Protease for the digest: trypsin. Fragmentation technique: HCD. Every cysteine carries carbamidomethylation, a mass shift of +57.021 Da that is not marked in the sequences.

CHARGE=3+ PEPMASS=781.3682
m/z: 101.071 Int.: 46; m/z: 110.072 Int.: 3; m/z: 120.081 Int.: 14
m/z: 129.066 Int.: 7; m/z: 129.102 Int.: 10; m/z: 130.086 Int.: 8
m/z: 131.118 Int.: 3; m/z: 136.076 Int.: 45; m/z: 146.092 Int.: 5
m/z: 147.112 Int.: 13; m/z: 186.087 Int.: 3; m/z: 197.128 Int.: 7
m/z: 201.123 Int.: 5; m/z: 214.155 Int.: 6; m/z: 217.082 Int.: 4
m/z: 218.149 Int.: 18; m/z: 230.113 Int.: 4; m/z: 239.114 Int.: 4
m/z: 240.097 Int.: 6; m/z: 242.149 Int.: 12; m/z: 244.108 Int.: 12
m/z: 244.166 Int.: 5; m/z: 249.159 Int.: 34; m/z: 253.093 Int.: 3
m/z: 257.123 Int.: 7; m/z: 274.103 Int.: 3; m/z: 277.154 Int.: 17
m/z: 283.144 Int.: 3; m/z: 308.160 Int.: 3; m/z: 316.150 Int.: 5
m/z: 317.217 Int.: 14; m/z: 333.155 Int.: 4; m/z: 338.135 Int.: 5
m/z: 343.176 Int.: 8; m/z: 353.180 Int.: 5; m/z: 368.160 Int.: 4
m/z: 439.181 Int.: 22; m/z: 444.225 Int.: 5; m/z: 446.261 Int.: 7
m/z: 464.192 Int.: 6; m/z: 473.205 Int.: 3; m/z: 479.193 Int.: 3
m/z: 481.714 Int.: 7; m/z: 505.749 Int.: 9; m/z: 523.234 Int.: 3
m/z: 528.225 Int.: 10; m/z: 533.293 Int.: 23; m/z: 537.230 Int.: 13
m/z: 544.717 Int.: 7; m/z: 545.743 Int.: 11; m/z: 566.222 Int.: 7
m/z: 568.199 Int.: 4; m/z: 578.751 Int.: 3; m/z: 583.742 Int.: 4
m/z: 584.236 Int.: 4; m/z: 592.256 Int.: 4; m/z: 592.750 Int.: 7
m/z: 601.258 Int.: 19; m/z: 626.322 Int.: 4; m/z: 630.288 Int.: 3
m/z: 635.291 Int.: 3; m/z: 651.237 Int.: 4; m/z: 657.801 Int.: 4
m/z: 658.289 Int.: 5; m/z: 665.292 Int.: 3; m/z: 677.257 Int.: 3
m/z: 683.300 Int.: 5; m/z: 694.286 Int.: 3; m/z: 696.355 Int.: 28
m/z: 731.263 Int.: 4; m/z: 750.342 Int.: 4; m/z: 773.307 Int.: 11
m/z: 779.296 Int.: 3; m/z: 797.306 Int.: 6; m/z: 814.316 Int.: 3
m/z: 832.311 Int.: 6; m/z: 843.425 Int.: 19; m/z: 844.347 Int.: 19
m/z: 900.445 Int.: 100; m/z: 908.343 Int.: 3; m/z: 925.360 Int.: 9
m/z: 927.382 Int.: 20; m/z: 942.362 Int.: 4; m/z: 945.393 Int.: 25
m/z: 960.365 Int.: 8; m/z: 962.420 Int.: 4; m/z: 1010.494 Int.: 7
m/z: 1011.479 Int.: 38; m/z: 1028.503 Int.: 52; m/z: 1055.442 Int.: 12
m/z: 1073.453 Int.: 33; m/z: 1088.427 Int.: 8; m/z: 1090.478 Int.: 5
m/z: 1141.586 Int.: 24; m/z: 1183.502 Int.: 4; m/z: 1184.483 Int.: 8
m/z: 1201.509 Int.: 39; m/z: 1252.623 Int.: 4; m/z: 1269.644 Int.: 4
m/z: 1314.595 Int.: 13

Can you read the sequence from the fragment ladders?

Precursor at m/z 781.3682 and 3+, hence neutral mass 2341.083 Da.

The y ions, taken from the C-terminus, build up from water plus a proton (19.018):
y1 147.112: +128.094 = K
y2 218.149: +71.037 = A
y3 317.217: +99.068 = V
y4 446.261: +129.044 = perhaps E
y5 533.293: +87.032 = S
y6 696.355: +163.062 = Y
y7 843.425: +147.070 = F
y8 900.445: +57.020 = G
y9 1028.503: +128.058 = Q
y10 1141.586: +113.083 = L/I
y11 1269.644: +128.058 = Q
How far from the last y ion to MH+? 1072.45 = a gap, not read here

b ions in order from the N-terminus, measured from a proton (1.007):
b2 277.154: +276.147 = possibly L/I + Y (order not shown)
b 773.307: +496.153 = a gap, not read here
b 844.347: +71.040 = A
b 945.393: +101.046 = T
b 1073.453: +128.060 = Q
b 1201.509: +128.056 = Q
b 1314.595: +113.086 = L/I

Reading, N- to C-terminus: {276.147}{496.153}ATQQLQGFYS{129.044}VAK (unresolved stretches are given as masses). Each L may be isoleucine.

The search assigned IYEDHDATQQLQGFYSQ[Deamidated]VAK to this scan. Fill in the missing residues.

276.147 Da is IY, whose residues add up to 276.147.
496.153 Da is EDHD, whose residues add up to 496.155.
129.044 Da is Q[Deamidated], whose residues add up to 129.043.
Whole peptide: calculated 2341.086 Da, measured 2341.083.

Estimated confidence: very strong
Fragment annotation: immonium Q = 101.071 | immonium H = 110.072 | immonium F = 120.081 | y1-18 = 129.102 | y1-17 = 130.086 | immonium Y = 136.076 | y1 = 147.112 | int(QG) = 186.087 | y2-17 = 201.123 | int(QL-28) = 214.155 | int(SQ[Deamidated]) = 217.082 | y2 = 218.149 | int(TQ) = 230.113 | int(QL) = 242.149 | a2 = 249.159 | int(DH) = 253.093 | int(QQ) = 257.123 | b2 = 277.154 | int(SQ[Deamidated]V) = 316.150 | y3 = 317.217 | int(QGF) = 333.155 | int(GFY) = 368.160 | y4 = 446.261 | b8-18^2+ = 464.192 | b8^2+ = 473.205 | y9-18^2+ = 505.749 | b9-18^2+ = 528.225 | y5 = 533.293 | b9^2+ = 537.230 | b10-18^2+ = 592.256 | b10-17^2+ = 592.750 | b10^2+ = 601.258 | y11-18^2+ = 626.322 | b11^2+ = 657.801 | y6 = 696.355 | b13^2+ = 750.342 | b6 = 773.307 | y7 = 843.425 | b7 = 844.347 | y8 = 900.445 | b8-18 = 927.382 | b8 = 945.393 | y9-18 = 1010.494 | y9-17 = 1011.479 | y9 = 1028.503 | b9-18 = 1055.442 | b9 = 1073.453 | y10 = 1141.586 | b10-18 = 1183.502 | b10-17 = 1184.483 | b10 = 1201.509 | y11-17 = 1252.623 | y11 = 1269.644 | b11 = 1314.595